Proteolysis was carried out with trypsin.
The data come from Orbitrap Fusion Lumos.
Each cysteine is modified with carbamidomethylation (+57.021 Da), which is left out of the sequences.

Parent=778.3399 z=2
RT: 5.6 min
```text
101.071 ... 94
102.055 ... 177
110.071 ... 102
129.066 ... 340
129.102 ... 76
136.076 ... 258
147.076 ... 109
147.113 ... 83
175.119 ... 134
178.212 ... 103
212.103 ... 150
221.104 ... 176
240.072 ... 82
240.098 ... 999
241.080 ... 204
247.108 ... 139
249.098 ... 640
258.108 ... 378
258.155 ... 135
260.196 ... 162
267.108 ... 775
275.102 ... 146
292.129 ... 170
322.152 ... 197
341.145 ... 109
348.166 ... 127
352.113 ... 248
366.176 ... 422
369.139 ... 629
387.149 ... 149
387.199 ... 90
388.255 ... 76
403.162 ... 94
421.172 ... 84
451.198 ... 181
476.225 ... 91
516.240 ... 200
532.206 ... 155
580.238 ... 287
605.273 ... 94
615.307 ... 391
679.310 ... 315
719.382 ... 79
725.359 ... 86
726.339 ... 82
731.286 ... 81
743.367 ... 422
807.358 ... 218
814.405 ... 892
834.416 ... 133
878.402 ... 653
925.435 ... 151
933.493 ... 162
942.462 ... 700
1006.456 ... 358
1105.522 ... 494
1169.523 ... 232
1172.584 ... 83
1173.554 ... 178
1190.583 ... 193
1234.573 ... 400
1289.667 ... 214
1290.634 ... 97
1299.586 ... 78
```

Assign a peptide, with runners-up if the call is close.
{"EQEYQAQVEEM[Oxidation]R": "near certain, 99%"}

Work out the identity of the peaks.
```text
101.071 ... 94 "imm. Q"
102.055 ... 177 "a1"
110.071 ... 102 "none"
129.066 ... 340 "none"
129.102 ... 76 "none"
136.076 ... 258 "imm. Y"
147.076 ... 109 "none"
147.113 ... 83 "none"
175.119 ... 134 "y1"
178.212 ... 103 "none"
212.103 ... 150 "none"
221.104 ... 176 "none"
240.072 ... 82 "none"
240.098 ... 999 "b2-H2O"
241.080 ... 204 "b2-NH3"
247.108 ... 139 "none"
249.098 ... 640 "none"
258.108 ... 378 "b2"
258.155 ... 135 "y2-CH4SO"
260.196 ... 162 "none"
267.108 ... 775 "none"
275.102 ... 146 "none"
292.129 ... 170 "none"
322.152 ... 197 "y2"
341.145 ... 109 "none"
348.166 ... 127 "none"
352.113 ... 248 "none"
366.176 ... 422 "none"
369.139 ... 629 "b3-H2O"
387.149 ... 149 "b3"
387.199 ... 90 "y3-CH4SO"
388.255 ... 76 "none"
403.162 ... 94 "internal-QEY-H2O"
421.172 ... 84 "internal-QEY"
451.198 ... 181 "y3"
476.225 ... 91 "none"
516.240 ... 200 "y4-CH4SO"
532.206 ... 155 "b4-H2O"
580.238 ... 287 "y4"
605.273 ... 94 "none"
615.307 ... 391 "y5-CH4SO"
679.310 ... 315 "y5"
719.382 ... 79 "none"
725.359 ... 86 "none"
726.339 ... 82 "none"
731.286 ... 81 "b6-H2O"
743.367 ... 422 "y6-CH4SO"
807.358 ... 218 "y6"
814.405 ... 892 "y7-CH4SO"
834.416 ... 133 "none"
878.402 ... 653 "y7"
925.435 ... 151 "none"
933.493 ... 162 "none"
942.462 ... 700 "y8-CH4SO"
1006.456 ... 358 "y8"
1105.522 ... 494 "y9-CH4SO"
1169.523 ... 232 "y9"
1172.584 ... 83 "none"
1173.554 ... 178 "none"
1190.583 ... 193 "none"
1234.573 ... 400 "y10-CH4SO"
1289.667 ... 214 "none"
1290.634 ... 97 "none"
1299.586 ... 78 "none"
```
Likely co-fragmented peptide: EHVQEVDTTEQLK/2 at m/z 778.38, with 147.11 y1; 260.20 y2; 267.11 b2; 366.18 b3; 388.26 y3; 834.42 y7; 933.49 y8; 1190.58 y10